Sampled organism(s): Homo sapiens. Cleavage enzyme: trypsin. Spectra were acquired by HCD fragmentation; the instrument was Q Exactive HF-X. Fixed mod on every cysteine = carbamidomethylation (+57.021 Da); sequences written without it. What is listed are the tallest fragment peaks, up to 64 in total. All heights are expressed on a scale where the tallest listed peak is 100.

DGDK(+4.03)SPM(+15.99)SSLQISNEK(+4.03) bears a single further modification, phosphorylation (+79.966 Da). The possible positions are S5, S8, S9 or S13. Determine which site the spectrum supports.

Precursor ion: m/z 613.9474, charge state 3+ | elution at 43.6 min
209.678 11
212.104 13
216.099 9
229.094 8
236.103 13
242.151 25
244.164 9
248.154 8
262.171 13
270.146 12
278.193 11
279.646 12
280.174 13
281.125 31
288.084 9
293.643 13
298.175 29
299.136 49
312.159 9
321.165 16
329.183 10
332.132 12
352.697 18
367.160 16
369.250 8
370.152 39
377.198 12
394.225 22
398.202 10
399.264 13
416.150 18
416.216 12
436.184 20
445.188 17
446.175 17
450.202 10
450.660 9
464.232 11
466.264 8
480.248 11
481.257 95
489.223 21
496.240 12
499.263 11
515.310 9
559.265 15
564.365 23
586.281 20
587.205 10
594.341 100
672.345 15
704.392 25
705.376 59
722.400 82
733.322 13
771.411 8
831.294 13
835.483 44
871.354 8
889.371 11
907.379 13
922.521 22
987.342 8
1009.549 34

It is S5, and not S8, that fits b7++ at 416.150, b7 at 831.294 and y9 at 1009.549. The modification must be on S5, not on S9, to fit b7++ at 416.150, y8 at 922.521 and y9 at 1009.549. Evidence: y4 at 481.257, y5 at 594.341 and y6 at 722.400. Fits S5. Does not fit S13. The location is S5: DGDK(+4.03)S(+79.97)PM(+15.99)SSLQISNEK(+4.03).

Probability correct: 0.99
Marked peaks: 394.225 = y3; 481.257 = y4; 594.341 = y5; 722.400 = y6; 835.483 = y7; 922.521 = y8; 1009.549 = y9; 288.084 = b3; 587.205 = b5; 831.294 = b7; 416.150 = b7++; 262.171 = y2-H2O; 377.198 = y3-NH3; 464.232 = y4-NH3; 704.392 = y6-H2O; 705.376 = y6-NH3; 352.697 = y6-H2O++; 489.223 = b5-H3PO4; 586.281 = b6-H3PO4; 293.643 = b6-H3PO4++; 733.322 = b7-H3PO4; 367.160 = b7-H3PO4++; 450.660 = b8-H2O++; 907.379 = b9-H3PO4; 987.342 = b9-H2O; 242.151 = internal LQ; 248.154 = internal DK(+4.03); 329.183 = internal SLQ; 416.216 = internal SSLQ